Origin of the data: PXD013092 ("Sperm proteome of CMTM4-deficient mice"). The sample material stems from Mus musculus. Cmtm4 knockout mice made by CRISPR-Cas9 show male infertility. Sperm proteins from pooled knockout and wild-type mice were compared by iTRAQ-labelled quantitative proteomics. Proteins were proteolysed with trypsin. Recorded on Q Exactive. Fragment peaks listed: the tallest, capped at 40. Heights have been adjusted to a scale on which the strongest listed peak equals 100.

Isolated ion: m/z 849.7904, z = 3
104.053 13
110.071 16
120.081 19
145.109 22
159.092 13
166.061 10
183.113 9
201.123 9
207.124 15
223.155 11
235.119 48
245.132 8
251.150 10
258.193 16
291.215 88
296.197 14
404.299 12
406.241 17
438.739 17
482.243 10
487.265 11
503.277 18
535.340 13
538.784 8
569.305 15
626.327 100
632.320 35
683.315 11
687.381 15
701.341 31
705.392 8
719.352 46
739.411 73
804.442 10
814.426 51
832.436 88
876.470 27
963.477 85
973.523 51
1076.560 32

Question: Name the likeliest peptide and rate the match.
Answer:
1. (itraq4)-LMNESLMLVTALNPHIGYDK(itraq4)	firm

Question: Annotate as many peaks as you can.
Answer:
m/z 291.215: y1
m/z 406.241: y2
m/z 569.305: y3
m/z 626.327: y4
m/z 739.411: y5
m/z 876.470: y6
m/z 438.739: y6²⁺
m/z 973.523: y7
m/z 487.265: y7²⁺
m/z 258.193: b1
m/z 503.277: b3
m/z 632.320: b4
m/z 719.352: b5
m/z 832.436: b6
m/z 963.477: b7
m/z 1076.560: b8
m/z 701.341: b5-H2O
m/z 814.426: b6-H2O
m/z 804.442: a6
m/z 183.113: int SL-H2O
m/z 201.123: int SL
m/z 207.124: int PH-CO
m/z 223.155: int HI-CO
m/z 235.119: int PH
m/z 245.132: int LM
m/z 251.150: int HI
m/z 683.315: int PHIGYD
m/z 104.053: imm M
m/z 110.071: imm H
m/z 145.109: cleaved tag

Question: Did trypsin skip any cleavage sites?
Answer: There are none.